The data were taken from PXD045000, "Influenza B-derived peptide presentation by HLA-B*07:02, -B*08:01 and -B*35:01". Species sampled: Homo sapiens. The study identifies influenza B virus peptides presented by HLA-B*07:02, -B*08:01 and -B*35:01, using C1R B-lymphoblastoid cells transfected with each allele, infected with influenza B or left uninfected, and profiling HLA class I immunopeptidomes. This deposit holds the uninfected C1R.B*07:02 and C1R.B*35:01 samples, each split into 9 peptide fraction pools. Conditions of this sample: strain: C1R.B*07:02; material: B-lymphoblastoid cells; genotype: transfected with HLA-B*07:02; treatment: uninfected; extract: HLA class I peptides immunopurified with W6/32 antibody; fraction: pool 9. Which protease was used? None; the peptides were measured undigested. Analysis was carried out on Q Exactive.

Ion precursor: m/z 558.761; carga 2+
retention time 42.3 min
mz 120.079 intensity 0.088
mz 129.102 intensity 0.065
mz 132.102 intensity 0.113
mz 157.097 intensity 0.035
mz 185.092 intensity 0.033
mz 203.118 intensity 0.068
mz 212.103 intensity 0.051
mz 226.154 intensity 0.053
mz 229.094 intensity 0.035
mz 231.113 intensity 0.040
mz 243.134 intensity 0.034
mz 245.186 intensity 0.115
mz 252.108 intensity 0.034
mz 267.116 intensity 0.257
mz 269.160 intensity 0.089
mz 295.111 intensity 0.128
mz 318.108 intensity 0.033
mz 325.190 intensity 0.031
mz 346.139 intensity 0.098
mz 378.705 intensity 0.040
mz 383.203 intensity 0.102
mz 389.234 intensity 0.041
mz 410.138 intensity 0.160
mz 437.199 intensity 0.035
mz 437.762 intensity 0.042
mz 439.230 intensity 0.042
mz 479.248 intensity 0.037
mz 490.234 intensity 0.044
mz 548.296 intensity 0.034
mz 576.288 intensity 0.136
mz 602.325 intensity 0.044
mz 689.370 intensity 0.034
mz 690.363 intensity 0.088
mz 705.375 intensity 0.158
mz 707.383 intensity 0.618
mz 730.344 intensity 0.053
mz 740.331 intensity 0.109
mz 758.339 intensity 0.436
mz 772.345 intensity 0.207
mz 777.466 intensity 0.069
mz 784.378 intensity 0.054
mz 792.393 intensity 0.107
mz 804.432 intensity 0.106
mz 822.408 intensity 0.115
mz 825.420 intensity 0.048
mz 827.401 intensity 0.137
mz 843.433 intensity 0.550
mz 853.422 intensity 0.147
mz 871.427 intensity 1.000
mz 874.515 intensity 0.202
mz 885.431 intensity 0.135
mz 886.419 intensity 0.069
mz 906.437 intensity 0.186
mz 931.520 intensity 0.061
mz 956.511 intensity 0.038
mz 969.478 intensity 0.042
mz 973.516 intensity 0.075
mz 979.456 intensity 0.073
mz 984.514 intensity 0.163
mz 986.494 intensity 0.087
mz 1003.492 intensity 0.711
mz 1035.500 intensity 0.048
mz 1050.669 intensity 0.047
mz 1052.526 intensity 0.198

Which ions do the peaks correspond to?
120.08 = Imm-F; 132.10 = y1; 231.11 = b2-CH4SO; 267.12 = a2; 269.16 = y2; 295.11 = b2; 346.14 = b3-CH4SO; 383.20 = y3; 410.14 = b3; 439.23 = int PNIN; 576.29 = int PNINH; 690.36 = y6-NH3; 707.38 = y6; 822.41 = y7; 969.48 = y8

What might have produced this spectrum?
M[+15.9949]FDPNINHI
Confidence: secure